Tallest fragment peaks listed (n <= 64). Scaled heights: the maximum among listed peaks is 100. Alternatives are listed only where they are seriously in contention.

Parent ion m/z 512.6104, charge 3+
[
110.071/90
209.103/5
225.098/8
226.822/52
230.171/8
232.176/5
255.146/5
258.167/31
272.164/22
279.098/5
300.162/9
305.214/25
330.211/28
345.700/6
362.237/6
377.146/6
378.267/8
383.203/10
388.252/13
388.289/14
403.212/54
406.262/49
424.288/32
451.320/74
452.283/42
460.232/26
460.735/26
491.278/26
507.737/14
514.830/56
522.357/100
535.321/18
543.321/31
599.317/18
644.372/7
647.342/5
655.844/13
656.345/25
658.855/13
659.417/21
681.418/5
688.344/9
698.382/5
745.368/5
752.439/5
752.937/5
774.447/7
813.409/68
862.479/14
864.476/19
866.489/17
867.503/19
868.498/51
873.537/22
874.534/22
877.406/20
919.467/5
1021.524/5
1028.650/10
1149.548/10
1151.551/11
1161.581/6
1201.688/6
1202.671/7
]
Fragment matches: 110.071: imm(H) | 305.214: cleaved tag | 330.211: y3^2+ | 424.288: a1 | 451.320: y1 | 452.283: b1 | 491.278: prec-64^3+ | 507.737: b5^2+ | 522.357: y2 | 535.321: b2-64 | 599.317: b2 | 659.417: y3 | 698.382: b3-64 | 774.447: y4 | 813.409: b4-64 | 877.406: b4
Peptide candidates:
#1 (tmtpro)-FM(ox)YDHAK(tmtpro): 99%
Calculated mass: 1534.8099 Da
Bond coverage: 6 of 6
Protein: Lipoprotein (Bd3070, Q6MIS8)
Location: 266-272
Measured neutral mass: 1534.809 Da
Order not shown by the fragments: none

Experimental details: Material from Bdellovibrio bacteriovorus HD100 was analysed. Sample details: strain: HD100 and K-12 MG1655; material: cell pellet; genotype: wild type; medium: Ca/HEPES buffer. The digest was prepared with trypsin. Acquisition instrument: Orbitrap Fusion Lumos.